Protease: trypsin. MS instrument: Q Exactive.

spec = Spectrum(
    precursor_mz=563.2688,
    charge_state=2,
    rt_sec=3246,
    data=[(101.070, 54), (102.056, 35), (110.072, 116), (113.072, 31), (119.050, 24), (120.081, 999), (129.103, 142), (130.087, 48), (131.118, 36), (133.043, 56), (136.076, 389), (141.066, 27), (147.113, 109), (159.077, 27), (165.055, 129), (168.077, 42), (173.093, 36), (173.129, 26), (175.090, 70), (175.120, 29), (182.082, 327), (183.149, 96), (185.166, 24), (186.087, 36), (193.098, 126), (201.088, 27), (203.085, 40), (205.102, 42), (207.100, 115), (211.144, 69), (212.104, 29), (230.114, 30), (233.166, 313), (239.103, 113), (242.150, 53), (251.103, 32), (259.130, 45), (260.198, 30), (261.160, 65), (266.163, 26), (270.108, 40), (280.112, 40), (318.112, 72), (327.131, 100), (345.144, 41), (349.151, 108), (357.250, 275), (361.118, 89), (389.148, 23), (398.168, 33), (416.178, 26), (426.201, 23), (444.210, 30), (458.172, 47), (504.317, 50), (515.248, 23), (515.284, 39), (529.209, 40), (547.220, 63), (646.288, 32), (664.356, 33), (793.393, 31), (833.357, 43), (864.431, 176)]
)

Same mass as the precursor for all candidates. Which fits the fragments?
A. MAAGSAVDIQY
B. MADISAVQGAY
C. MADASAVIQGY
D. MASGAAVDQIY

MADASAVIQGY, option C.

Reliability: almost certain
Fragment matches:
- 182.082: y(1)
- 239.103: y(2)
- 203.085: b(2)
- 318.112: b(3)
- 389.148: b(4)
- 547.220: b(6)
- 646.288: b(7)
- 349.151: y(3)-H2O
- 458.172: b(5)-H2O
- 529.209: b(6)-H2O
- 175.090: a(2)
- 212.104: int ASA-H2O
- 230.114: int ASA
- 345.144: int ADAS
- 101.070: Q immonium
- 136.076: Y immonium